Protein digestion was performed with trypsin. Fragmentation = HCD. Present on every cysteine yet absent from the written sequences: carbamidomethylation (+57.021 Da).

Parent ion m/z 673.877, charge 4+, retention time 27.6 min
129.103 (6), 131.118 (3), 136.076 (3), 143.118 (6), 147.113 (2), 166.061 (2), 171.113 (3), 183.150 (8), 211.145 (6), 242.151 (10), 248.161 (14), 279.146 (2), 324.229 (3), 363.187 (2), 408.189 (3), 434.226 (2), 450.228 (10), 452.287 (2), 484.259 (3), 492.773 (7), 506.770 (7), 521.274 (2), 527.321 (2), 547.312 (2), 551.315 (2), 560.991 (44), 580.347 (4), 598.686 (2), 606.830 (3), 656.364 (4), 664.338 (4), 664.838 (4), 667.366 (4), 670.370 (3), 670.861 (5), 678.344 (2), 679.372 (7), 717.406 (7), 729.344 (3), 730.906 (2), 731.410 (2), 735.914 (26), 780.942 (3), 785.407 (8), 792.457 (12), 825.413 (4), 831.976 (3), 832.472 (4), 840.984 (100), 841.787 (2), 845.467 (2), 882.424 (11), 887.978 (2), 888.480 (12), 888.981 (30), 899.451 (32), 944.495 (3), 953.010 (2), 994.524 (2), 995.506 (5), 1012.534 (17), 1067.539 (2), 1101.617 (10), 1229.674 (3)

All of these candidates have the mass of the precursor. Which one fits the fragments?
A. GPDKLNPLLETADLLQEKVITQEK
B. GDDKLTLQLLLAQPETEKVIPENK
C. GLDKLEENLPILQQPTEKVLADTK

C

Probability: 99%
Identified fragments:
147.113 → y1
248.161 → y2
363.187 → y3
434.226 → y4
547.312 → y5
1101.617 → y10
551.315 → y10++
1229.674 → y11
679.372 → y12++
735.914 → y13++
792.457 → y14++
840.984 → y15++
560.991 → y15+++
598.686 → y16+++
171.113 → b2
527.321 → b5
656.364 → b6
785.407 → b7
899.451 → b8
450.228 → b8++
1012.534 → b9
506.770 → b9++
129.103 → y1-H2O
606.830 → y11-NH3++
670.370 → y12-H2O++
670.861 → y12-NH3++
831.976 → y15-H2O++
832.472 → y15-NH3++
882.424 → b8-NH3
994.524 → b9-H2O
995.506 → b9-NH3
143.118 → a2
183.150 → int LP-CO
211.145 → int LP
242.151 → int LQ
324.229 → int LPI
452.287 → int PILQ
580.347 → int PILQQ